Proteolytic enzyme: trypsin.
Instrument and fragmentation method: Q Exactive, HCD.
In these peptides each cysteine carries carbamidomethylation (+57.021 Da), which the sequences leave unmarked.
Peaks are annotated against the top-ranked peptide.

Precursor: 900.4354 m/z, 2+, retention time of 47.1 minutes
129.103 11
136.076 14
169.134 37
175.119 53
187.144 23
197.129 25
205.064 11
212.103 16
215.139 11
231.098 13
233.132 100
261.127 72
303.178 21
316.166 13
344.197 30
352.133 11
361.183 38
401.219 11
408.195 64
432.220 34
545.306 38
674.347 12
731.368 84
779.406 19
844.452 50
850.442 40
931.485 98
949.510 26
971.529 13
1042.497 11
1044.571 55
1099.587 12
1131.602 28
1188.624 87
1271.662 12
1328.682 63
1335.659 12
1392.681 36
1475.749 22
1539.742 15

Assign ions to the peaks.
175.119: y1 | 361.183: y3 | 432.220: y4 | 545.306: y5 | 674.347: y6 | 731.368: y7 | 844.452: y8 | 931.485: y9 | 1044.571: y10 | 1131.602: y11 | 1188.624: y12 | 1335.659: y13 | 1392.681: y14 | 1539.742: y15 | 261.127: b2 | 408.195: b3 | 1271.662: y13-64 | 1328.682: y14-64 | 1475.749: y15-64 | 197.129: b2-64 | 344.197: b3-64 | 401.219: b4-64 | 233.132: a2 | 205.064: GM(ox) internal | 352.133: FGM(ox) internal

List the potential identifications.
- M(ox)LFGM(ox)GSLSLGELAGER (0.99)

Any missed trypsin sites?
None present.

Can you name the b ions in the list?
b2 and b3.